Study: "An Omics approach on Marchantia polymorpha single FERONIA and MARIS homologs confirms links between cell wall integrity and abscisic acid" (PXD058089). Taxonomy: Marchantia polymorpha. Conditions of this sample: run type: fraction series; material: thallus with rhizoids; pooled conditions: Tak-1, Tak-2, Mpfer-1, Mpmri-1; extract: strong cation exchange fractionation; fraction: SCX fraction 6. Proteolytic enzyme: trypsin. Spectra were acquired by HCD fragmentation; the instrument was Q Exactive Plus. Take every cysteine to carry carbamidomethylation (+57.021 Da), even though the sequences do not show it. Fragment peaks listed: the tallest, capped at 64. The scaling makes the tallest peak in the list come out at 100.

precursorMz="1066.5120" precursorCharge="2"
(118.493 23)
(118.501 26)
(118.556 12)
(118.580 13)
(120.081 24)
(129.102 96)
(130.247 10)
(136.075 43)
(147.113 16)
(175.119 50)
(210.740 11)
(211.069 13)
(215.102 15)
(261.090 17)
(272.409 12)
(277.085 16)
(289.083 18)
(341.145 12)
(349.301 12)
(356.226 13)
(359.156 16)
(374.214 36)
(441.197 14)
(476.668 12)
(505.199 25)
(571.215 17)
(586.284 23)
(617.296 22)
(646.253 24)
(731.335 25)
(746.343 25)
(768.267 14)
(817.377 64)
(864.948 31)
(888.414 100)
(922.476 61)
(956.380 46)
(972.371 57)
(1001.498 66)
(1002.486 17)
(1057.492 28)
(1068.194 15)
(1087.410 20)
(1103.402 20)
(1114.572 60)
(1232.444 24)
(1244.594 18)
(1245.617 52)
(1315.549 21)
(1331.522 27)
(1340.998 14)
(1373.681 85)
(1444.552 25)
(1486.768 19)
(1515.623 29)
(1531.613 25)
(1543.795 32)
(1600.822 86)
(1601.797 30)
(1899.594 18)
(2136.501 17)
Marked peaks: 888.414 -> y8, 1600.822 -> y15, 1373.681 -> y12, 1001.498 -> y9, 817.377 -> y7, 922.476 -> y17++, 1114.572 -> y10, 1245.617 -> y11, 175.119 -> y1, 374.214 -> y3, 1543.795 -> y14, 864.948 -> y16++, 1057.492 -> parent-H2O++, 746.343 -> y6, 646.253 -> b6, 617.296 -> y5, 1486.768 -> y13, 289.083 -> b2, 1244.594 -> b11, 571.215 -> b5-H2O, 261.090 -> a2, 359.156 -> internal DDK, 356.226 -> internal KGGI
Best match: (ac)-MDDKGGIQMLLAAEQDAQR
Assignment confidence: confident
Chemical formula: C87H146N26O32S2 | Calculated mass: 2131.0038 Da | Precursor mass error: +2.7 ppm | From protein: V-type proton ATPase subunit G (AXG93_1988s1240, A0A176VVJ0) | Location: 1-19 | Species: Marchantia polymorpha | Neutral mass: 2131.009 Da | Residues the ladder does not order: M1-D2, Q15-D16, A17-Q18